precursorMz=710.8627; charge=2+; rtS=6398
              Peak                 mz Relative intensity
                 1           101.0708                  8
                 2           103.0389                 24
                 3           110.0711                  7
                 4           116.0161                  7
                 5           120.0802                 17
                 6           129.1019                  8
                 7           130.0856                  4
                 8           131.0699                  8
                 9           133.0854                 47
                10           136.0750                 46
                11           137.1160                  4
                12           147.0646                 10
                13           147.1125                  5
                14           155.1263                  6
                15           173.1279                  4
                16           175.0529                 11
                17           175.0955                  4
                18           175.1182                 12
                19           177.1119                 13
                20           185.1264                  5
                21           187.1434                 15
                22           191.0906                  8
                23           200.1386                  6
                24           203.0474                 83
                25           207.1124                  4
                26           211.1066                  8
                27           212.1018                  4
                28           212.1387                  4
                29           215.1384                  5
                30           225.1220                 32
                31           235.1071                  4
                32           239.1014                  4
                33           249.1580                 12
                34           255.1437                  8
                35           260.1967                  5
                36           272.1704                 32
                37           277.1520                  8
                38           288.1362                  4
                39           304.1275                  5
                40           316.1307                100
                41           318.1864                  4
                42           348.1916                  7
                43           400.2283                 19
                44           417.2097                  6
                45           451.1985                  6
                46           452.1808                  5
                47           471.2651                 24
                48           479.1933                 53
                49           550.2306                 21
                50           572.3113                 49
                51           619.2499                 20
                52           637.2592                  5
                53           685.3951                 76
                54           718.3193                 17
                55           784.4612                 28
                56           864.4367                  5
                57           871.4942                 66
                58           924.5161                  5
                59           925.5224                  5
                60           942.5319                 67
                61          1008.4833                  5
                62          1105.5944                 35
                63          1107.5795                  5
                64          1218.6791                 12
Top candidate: (+42.01)-C(+57.02)LYASVLTAQPR
Confidence: firm
Lower-ranked matches: none
Modifications: acetylation on the N-terminus and carbamidomethylation on C1
Chemical formula: C62H101N17O19S
Calculated monoisotopic mass: 1419.7180 Da
Precursor error: -5.1 ppm
Share of listed intensity explained: 76%
Backbone bonds with an ion: 11 of 11
Protein: Elongation factor 2 (EEF2, P13639)
Measured neutral mass: 1419.711 Da
Order not fixed by the main ion series: none
Ion assignments: 101.0708 immonium Q, 136.0750 immonium Y, 175.0529 a1, 175.1182 y1, 187.1434 LT-CO internal, 203.0474 b1, 207.1124 YA-CO internal, 215.1384 LT internal, 235.1071 YA internal, 249.1580 LY-CO internal, 255.1437 y2-NH3, 272.1704 y2, 277.1520 LY internal, 288.1362 a2, 316.1307 b2, 348.1916 LYA internal, 400.2283 y3, 451.1985 a3, 471.2651 y4, 479.1933 b3, 550.2306 b4, 572.3113 y5, 619.2499 b5-H2O, 637.2592 b5, 685.3951 y6, 718.3193 b6-H2O, 784.4612 y7, 871.4942 y8, 924.5161 y9-H2O, 925.5224 y9-H2O iso1, 942.5319 y9, 1105.5944 y10, 1218.6791 y11

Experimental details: Sampled organism(s): Homo sapiens. The enzyme used for digestion was trypsin. Fragmentation: HCD.